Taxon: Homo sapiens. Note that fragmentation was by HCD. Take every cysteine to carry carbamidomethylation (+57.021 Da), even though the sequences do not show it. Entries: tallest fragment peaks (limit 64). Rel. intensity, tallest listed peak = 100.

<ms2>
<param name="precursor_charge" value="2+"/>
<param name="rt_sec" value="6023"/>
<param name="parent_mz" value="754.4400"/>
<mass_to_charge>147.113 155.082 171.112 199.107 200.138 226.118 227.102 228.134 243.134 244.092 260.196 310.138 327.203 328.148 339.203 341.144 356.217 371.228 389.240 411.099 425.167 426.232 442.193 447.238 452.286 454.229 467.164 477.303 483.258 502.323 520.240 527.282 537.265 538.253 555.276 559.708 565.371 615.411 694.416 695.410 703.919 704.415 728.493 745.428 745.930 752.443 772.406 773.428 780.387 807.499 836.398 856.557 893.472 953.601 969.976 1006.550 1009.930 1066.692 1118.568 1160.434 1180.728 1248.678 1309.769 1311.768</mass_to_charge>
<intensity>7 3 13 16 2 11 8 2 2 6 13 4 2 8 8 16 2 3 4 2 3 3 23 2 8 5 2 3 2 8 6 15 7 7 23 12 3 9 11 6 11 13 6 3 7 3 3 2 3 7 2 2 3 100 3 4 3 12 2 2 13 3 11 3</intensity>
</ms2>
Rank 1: TPENLPQILLQ(deam)LK (almost certain)
Mods: deamidation on Q11
Formula: C69H118N16O21
Intensity explained: 87%
Cleavages seen: 12 of 12
Protein: Matrin-3 (MATR3, P43243)
Location: 134-146
Taxon: Homo sapiens
Observed mass: 1506.865 Da
Order not shown by the fragments: none
Assignments:
- y1, 147.113
- y2, 260.196
- y3, 389.240
- y4, 502.323
- y5, 615.411
- y6, 728.493
- y7, 856.557
- y8, 953.601
- y8²⁺, 477.303
- y9, 1066.692
- y10, 1180.728
- y11, 1309.769
- y12²⁺, 703.919
- b2, 199.107
- b3, 328.148
- b4, 442.193
- b5, 555.276
- b7, 780.387
- b8, 893.472
- b9, 1006.550
- b11, 1248.678
- y3-H2O, 371.228
- y12-NH3²⁺, 695.410
- b3-H2O, 310.138
- b4-NH3, 425.167
- b5-H2O, 537.265
- b5-NH3, 538.253
- a2, 171.112
- a5, 527.282
- precursor-H2O²⁺, 745.428
- precursor-NH3²⁺, 745.930
- int. NL-CO, 200.138
- int. PQ, 226.118
- int. PE, 227.102
- int. NL, 228.134
- int. LQ(deam), 243.134
- int. EN, 244.092
- int. LPQ, 339.203
- int. PEN, 341.144
- int. LLQ(deam), 356.217
- int. LPQI, 452.286
- int. PENL, 454.229
- int. PQILL, 565.371
- int. PQILLQ(deam), 694.416
- y12²⁺ iso1, 704.415